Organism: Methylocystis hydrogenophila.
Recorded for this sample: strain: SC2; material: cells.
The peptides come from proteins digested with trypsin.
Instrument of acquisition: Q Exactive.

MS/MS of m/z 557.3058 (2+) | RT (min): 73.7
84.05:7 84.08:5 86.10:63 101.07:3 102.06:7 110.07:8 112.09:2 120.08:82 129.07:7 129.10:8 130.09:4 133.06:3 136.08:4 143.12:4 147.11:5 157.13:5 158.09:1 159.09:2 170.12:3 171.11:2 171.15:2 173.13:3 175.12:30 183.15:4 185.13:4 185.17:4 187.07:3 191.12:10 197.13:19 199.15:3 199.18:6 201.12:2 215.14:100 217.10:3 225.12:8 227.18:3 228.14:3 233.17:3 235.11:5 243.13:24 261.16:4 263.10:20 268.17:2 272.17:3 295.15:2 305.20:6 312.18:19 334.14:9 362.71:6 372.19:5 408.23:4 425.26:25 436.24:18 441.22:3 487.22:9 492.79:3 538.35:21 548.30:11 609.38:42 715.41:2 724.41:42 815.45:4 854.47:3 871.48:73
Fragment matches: 84.05: imm E-18; 86.10: imm L/I; 102.06: a1; 110.07: imm H; 112.09: imm R-17; 120.08: imm F; 157.13: int AL-28; 158.09: y1-17; 175.12: y1; 185.13: int AL; 187.07: int DA; 199.18: int LL-28; 215.14: a2; 225.12: b2-18; 227.18: int LL; 233.17: int IF-28; 235.11: int FD-28; 243.13: b2; 261.16: int IF; 263.10: int FD; 295.15: y2-17; 305.20: y5(2+); 312.18: y2; 334.14: int FDA; 362.71: y6(2+); 372.19: b3-18; 425.26: y3; 436.24: y7(2+); 487.22: b4-18; 492.79: y8(2+); 538.35: y4; 548.30: precursor-18(2+); 609.38: y5; 724.41: y6; 871.48: y7
Hits:
1. EIFDALLHR, probability 99%
Mods: none | Chemical formula: C51H80N14O14 | Precursor mass error: -0.7 ppm | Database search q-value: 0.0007 | Order not fixed by the main ion series: none